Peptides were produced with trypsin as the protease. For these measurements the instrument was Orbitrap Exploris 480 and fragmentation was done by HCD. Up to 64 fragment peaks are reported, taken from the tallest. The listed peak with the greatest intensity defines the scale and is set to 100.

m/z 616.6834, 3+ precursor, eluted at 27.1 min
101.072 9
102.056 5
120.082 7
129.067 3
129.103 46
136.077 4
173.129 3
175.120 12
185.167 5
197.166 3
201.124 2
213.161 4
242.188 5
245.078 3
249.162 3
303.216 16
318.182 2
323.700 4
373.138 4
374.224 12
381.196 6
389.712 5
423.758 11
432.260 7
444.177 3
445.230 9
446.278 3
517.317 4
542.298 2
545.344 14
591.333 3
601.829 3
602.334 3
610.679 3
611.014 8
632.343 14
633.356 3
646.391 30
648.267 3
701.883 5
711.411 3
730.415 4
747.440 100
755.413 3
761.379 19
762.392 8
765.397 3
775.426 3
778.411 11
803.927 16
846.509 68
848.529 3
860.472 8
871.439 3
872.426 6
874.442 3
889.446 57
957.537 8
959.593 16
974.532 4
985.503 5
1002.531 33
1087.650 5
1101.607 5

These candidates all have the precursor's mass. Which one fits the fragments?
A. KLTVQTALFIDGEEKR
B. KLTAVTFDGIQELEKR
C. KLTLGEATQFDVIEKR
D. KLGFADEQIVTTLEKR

Answer: D
How many b and y ions match? 6 for A, 7 for B, 7 for C and 27 for D.

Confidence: 99%
Explained peaks:
175.120	y1
303.216	y2
432.260	y3
545.344	y4
646.391	y5
323.700	y5 2+
747.440	y6
374.224	y6 2+
846.509	y7
423.758	y7 2+
959.593	y8
1087.650	y9
701.883	y12 2+
775.426	y13 2+
803.927	y14 2+
860.472	y15 2+
242.188	b2
446.278	b4
517.317	b5
632.343	b6
761.379	b7
381.196	b7 2+
889.446	b8
445.230	b8 2+
1002.531	b9
1101.607	b10
601.829	b11 2+
730.415	y6-NH3
871.439	b8-H2O
872.426	b8-NH3
985.503	b9-NH3
542.298	b10-H2O 2+
974.532	a9
610.679	prec-H2O 3+
173.129	int(VT-CO)
185.167	int(IV-CO)
201.124	int(VT)
213.161	int(IV)
245.078	int(DE)
318.182	int(LGF)
373.138	int(DEQ)
444.177	int(ADEQ)
101.072	imm(Q)
102.056	imm(E)
120.082	imm(F)
602.334	b11 2+ isotope